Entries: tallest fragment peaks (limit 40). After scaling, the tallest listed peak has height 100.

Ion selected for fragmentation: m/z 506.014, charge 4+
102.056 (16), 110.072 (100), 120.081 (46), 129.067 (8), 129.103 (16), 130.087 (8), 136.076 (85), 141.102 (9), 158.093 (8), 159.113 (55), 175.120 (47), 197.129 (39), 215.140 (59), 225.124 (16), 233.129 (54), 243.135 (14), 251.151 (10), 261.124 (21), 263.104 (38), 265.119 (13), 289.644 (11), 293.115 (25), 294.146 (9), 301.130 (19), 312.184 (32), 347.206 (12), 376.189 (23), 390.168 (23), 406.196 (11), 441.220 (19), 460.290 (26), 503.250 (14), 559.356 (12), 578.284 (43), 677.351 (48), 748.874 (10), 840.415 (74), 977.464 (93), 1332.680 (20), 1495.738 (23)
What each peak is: y1 = 175.120 | y2 = 312.184 | y3 = 441.220 | y4 = 578.284 | y4²⁺ = 289.644 | y5 = 677.351 | y6 = 840.415 | y7 = 977.464 | y10 = 1332.680 | y11 = 1495.738 | b2 = 243.135 | y1-NH3 = 158.093 | b2-H2O = 225.124 | a1 = 102.056 | a2 = 215.140 | int(VP) = 197.129 | int(PY-CO) = 233.129 | int(LH) = 251.151 | int(PY) = 261.124 | int(YE-CO) = 265.119 | int(YE) = 293.115 | int(HY) = 301.130 | int(PYE) = 390.168 | int(YEL) = 406.196 | int(PYEL) = 503.250 | Imm-H = 110.072 | Imm-Y = 136.076
Interpretation: ELSVPYELLHYVHEHR
Probability correct: 0.99
Alternatives: none
Monoisotopic mass: 2020.0167 Da
Matched intensity: 78%
Bond coverage: 10 of 15
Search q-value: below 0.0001
Measured neutral mass: 2020.027 Da

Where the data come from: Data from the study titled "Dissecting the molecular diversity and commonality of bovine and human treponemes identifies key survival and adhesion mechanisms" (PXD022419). Experimental condition: material: cell pellet. The proteins underwent trypsin digestion. Instrument = Q Exactive.